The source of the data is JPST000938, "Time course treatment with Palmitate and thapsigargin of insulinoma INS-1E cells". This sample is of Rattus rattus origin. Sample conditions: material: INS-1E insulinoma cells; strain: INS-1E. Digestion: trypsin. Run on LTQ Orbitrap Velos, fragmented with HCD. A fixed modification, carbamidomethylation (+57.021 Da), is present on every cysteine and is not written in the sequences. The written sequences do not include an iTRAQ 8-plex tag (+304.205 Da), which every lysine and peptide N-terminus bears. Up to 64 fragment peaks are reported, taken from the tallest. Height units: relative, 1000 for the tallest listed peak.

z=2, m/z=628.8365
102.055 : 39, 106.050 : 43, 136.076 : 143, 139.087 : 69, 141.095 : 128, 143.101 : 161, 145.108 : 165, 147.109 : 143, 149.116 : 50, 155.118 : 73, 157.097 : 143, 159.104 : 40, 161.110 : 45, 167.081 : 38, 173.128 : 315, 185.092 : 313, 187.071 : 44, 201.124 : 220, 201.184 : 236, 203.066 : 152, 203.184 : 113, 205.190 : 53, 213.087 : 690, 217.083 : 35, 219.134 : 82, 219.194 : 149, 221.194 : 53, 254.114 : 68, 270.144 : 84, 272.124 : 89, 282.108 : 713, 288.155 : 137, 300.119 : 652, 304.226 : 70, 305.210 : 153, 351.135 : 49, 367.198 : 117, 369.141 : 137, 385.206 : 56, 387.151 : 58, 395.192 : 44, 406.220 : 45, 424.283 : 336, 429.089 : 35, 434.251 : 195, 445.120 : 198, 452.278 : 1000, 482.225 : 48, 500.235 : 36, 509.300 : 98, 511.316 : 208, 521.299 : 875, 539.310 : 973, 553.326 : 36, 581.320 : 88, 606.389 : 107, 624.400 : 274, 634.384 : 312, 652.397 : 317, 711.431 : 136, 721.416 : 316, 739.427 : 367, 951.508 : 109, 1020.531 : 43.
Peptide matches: {"FSISPDSLS": "99%"}
Elemental formula: C49[13C]7H89N12[15N]O19 | Theoretical neutral mass: 1255.6603 Da | Error: -1.5 ppm | Explained intensity: 71% | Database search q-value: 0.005 | Protein: ATP-sensitive inward rectifier potassium channel 11 (Kcnj11, P70673) | Residues: 382-390 | Measured neutral mass: 1255.658 Da
Matched peaks: 106.050 (y1); 157.097 (internal-SP-CO); 167.081 (internal-SP-H2O); 185.092 (internal-SP); 201.124 (y2-H2O); 203.066 (internal-DS); 213.087 (internal-PD); 219.134 (y2); 282.108 (internal-SPD-H2O); 288.155 (y3-H2O); 300.119 (internal-SPD); 305.210 (whole tag); 385.206 (internal-SISP); 387.151 (internal-SPDS); 424.283 (a1); 452.278 (b1); 500.235 (y5-H2O); 511.316 (a2); 521.299 (b2-H2O); 539.310 (b2); 624.400 (a3); 634.384 (b3-H2O); 652.397 (b3); 711.431 (a4); 721.416 (b4-H2O); 739.427 (b4); 951.508 (b6); 1020.531 (b7-H2O)